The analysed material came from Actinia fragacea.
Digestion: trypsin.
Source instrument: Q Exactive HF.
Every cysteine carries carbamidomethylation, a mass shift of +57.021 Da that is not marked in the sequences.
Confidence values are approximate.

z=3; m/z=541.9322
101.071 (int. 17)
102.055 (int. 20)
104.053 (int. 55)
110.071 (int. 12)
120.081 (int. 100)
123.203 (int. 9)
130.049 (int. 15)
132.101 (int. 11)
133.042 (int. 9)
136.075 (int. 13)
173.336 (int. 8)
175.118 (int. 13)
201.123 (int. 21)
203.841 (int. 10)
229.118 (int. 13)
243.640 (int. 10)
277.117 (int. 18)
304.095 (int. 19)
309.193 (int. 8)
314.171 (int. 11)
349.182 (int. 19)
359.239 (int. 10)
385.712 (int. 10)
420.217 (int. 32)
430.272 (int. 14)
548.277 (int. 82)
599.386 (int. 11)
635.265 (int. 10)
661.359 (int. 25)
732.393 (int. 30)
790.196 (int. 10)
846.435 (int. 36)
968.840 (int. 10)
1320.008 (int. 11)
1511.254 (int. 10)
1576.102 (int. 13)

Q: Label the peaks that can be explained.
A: 175.118 y1, 349.182 y3, 420.217 y4, 548.277 y5, 661.359 y6, 732.393 y7, 846.435 y8, 304.095 b3, 201.123 VE-CO internal, 229.118 VE internal, 277.117 EF internal, 101.071 imm Q, 102.055 imm E, 104.053 imm M, 120.081 imm F

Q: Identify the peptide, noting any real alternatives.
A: {"GDMVEFVNALQASSR": "99%"}

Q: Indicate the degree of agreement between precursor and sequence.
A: Theoretical m/z = 541.9314, thus error = +1.5 ppm.

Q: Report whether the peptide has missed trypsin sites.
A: None.